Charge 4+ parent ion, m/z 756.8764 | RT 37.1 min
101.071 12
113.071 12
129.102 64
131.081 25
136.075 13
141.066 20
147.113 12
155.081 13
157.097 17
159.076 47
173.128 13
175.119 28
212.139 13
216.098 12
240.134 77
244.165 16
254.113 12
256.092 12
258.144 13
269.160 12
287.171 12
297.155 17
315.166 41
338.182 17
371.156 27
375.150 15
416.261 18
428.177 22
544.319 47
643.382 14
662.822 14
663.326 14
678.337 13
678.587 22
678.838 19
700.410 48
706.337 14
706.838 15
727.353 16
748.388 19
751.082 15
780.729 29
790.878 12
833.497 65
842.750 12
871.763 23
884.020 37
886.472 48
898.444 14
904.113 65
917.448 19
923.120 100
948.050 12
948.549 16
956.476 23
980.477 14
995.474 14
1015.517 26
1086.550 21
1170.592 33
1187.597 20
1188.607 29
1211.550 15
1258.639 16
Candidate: GTVGPSGEPGVKGEEGEKAATAEGEGVQQLR
Reliability: very strong, 99%
Elemental formula: C125H206N38O49
Monoisotopic mass: 3023.4796 Da
Precursor mass error: -1.0 ppm
Explained intensity: 62%
Backbone bonds with an ion: 16 of 30
Source protein: Collagen alpha-1(XXVI) chain (COL26A1, Q96A83)
Protein's organism: Homo sapiens
Precursor neutral mass: 3023.476 Da
Order not shown by the fragments: G1-T2, G7-E8, P9-A19, G24-E25, Q29-L30
Assigned peaks: [(175.119, "y1"), (416.261, "y3"), (544.319, "y4"), (643.382, "y5"), (700.410, "y6"), (886.472, "y8"), (1015.517, "y9"), (1086.550, "y10"), (1187.597, "y11"), (1258.639, "y12"), (1170.592, "y23++"), (780.729, "y23+++"), (842.750, "y25+++"), (871.763, "y26+++"), (904.113, "y27+++"), (923.120, "y28+++"), (159.076, "b2"), (258.144, "b3"), (315.166, "b4"), (141.066, "b2-H2O"), (240.134, "b3-H2O"), (297.155, "b4-H2O"), (131.081, "a2"), (287.171, "a4"), (129.102, "VG-CO internal"), (155.081, "GP internal"), (157.097, "VG internal"), (371.156, "PSGE internal"), (101.071, "Imm-Q"), (1188.607, "y11 isotope")]

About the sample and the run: The sample is from Homo sapiens. Experimental condition: method: strong cation exchange fractionation; extract: strong cation exchange peptide fraction; fraction: SCX fraction 4. The proteins underwent trypsin digestion. Peptide fragmentation: HCD.